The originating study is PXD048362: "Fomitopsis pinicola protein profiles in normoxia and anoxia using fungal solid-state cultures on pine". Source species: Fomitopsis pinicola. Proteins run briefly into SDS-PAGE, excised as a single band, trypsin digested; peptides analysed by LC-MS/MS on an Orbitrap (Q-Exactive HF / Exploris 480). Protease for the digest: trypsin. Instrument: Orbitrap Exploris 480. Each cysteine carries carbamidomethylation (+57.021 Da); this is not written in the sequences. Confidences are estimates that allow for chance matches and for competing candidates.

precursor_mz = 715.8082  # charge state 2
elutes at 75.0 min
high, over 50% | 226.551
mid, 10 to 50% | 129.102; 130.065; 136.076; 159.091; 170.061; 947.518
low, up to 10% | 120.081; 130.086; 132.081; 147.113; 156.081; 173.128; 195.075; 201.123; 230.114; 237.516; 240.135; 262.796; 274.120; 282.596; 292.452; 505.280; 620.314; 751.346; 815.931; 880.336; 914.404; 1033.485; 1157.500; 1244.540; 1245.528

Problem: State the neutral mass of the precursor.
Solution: 1429.602 Da = 2 × (m/z − 1.00728).

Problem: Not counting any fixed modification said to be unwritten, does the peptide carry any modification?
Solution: Modifications to report: none.

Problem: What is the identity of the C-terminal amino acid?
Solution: K = lysine.

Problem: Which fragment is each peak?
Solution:
ion	m/z
y1 +K	147.113
y4 +NLM	505.280
y5 +D	620.314
y6 +M	751.346
y7 +Y	914.404
y10 +GAD	1157.500
y11 +S	1244.540
b2 +WS	274.120
y1-H2O	129.102
y1-NH3	130.086
immonium Y	136.076
immonium W	159.091

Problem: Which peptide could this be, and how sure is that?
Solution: WSGADYMDNLMK 99%

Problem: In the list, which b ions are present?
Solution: b2.

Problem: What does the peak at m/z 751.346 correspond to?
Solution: The ion y6 gives the peak at m/z 751.346; it corresponds to the last 6 residues (MDNLMK), charge 1+.

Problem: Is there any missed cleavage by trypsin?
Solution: Zero missed sites.